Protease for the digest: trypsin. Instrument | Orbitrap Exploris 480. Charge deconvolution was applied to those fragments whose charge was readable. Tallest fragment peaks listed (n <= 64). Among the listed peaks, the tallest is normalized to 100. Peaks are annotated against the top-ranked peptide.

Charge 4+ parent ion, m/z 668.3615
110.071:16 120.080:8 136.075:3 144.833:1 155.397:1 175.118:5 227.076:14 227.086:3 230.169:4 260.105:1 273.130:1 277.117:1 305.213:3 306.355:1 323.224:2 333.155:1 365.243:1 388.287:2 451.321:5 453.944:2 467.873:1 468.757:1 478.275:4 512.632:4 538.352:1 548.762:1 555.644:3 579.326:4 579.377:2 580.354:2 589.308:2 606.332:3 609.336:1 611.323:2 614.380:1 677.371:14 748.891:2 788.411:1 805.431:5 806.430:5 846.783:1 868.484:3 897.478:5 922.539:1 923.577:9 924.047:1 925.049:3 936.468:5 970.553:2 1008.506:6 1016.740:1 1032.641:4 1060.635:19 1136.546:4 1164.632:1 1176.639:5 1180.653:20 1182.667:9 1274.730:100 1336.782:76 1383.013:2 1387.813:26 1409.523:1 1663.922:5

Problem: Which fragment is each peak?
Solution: {"175.118": "y1", "478.275": "y4", "606.332": "y5", "677.371": "y6", "805.431": "y7", "936.468": "y8", "1136.546": "y10", "923.577": "b3", "1060.635": "b4", "580.354": "b5²⁺", "1274.730": "b6", "1387.813": "b7", "1663.922": "b9", "589.308": "y5-NH3", "1032.641": "a4", "260.105": "int MQ", "277.117": "int FE", "333.155": "int QGF", "110.071": "imm H", "120.080": "imm F", "305.213": "tag ion", "806.430": "y7 M+1"}

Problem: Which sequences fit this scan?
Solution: (tmtpro)-K(tmtpro)GEHVDLFEAMQAQGFVR
Probability: 99%
Other possibilities: none

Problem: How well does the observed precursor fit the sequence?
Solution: theoretical_mz=668.3634; error=-2.8 ppm.